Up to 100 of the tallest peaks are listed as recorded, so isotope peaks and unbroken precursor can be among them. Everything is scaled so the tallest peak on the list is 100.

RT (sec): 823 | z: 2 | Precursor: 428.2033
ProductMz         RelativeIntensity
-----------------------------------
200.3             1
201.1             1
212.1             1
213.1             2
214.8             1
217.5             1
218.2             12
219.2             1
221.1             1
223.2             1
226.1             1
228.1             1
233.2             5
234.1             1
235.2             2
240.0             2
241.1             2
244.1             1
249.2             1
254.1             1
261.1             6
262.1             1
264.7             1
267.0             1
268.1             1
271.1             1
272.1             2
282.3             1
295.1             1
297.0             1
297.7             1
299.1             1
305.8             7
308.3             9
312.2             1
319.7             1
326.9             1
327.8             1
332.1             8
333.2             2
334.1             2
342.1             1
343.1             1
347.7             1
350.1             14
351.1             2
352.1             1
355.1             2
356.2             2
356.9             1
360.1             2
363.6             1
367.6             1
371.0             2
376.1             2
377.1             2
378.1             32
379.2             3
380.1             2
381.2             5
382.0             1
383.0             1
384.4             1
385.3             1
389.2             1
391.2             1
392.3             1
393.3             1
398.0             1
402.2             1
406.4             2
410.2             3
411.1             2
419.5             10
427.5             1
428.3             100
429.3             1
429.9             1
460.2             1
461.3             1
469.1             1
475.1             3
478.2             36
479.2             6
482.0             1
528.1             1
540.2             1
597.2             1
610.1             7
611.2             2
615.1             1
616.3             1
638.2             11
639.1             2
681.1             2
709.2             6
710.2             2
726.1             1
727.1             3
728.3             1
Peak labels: 478.2 = y4, 378.1 = b3, 350.1 = a3, 218.2 = y2, 638.2 = b5, 308.3 = y5++, 479.2 = y4 13C, 709.2 = b6, 381.2 = y3, 379.2 = b3 13C, 475.1 = b4, 639.1 = b5 13C, 360.1 = b3-H2O, 241.1 = b2, 710.2 = b6 13C, 213.1 = a2, 382.0 = y3 13C, 201.1 = y2-NH3
Putative peptide: (pyro)-QEHPYAK
Estimated confidence: probable
Modifications: cyclisation to pyroglutamate on the N-terminus | Molecular formula: C39H54N10O12 | Calculated mass: 854.3923 Da | Precursor mass error: -0.3 ppm | Cleavages seen: 5 of 6 | Protein match: SpoIVD-associated factor A (safA, O32062) | Residues: 71-77 | Stretches of unproven order: Q1-E2

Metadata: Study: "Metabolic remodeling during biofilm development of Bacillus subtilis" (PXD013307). Derived from Bacillus subtilis subsp. subtilis NCIB 3610 = ATCC 6051 = DSM 10. Peptides were produced with trypsin as the protease. The fragmentation method was HCD. Expect fragment mass errors of up to 0.5 m/z.